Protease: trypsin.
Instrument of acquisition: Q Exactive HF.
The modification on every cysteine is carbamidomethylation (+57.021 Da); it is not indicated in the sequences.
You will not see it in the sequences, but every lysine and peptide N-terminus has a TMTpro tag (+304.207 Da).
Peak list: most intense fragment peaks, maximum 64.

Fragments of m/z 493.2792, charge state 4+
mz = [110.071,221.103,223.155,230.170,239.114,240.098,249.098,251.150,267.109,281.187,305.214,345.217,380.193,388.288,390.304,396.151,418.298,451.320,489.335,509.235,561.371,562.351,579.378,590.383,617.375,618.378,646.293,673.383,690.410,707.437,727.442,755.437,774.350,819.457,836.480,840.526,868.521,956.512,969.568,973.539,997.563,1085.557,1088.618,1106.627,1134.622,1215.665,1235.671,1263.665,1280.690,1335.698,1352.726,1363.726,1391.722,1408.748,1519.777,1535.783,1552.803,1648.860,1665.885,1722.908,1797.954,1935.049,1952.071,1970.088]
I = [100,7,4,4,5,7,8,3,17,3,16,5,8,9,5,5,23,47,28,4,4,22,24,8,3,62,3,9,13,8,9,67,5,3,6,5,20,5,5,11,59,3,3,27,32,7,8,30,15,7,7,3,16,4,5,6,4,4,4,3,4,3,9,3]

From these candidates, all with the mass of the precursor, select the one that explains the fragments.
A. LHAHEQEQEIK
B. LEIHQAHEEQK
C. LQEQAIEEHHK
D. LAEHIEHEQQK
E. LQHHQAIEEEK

LAEHIEHEQQK, choice D.

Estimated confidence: almost certain, 99%
Fragment annotation: H immonium (110.071); b4 (755.437); b3 (618.378); b6 (997.563); y1 (451.320); b7 (1134.622); b8 (1263.665); b2 (489.335); a7 (1106.627); y2 (579.378); b1 (418.298); y2-NH3 (562.351); b5 (868.521); internal EH (267.109); b9 (1391.722); intact tag (305.214); y3-NH3 (690.410); y5 (973.539); a4 (727.442); a8 (1235.671); y3 (707.437); internal EHI (380.193); a3 (590.383); internal EH-H2O (249.098); y8 (1352.726); y8-NH3 (1335.698); y7 (1215.665); y10-NH3 (1535.783); y4 (836.480); a5 (840.526); b10 (1519.777); a6 (969.568); y5-NH3 (956.512); a1 (390.304); internal EHE (396.151); internal EH-CO (239.114); internal EHIE (509.235); y2-H2O (561.371); internal HI-CO (223.155); y10 (1552.803); y6-NH3 (1085.557); a9 (1363.726); precursor (1970.088); internal HI (251.150); y4-NH3 (819.457)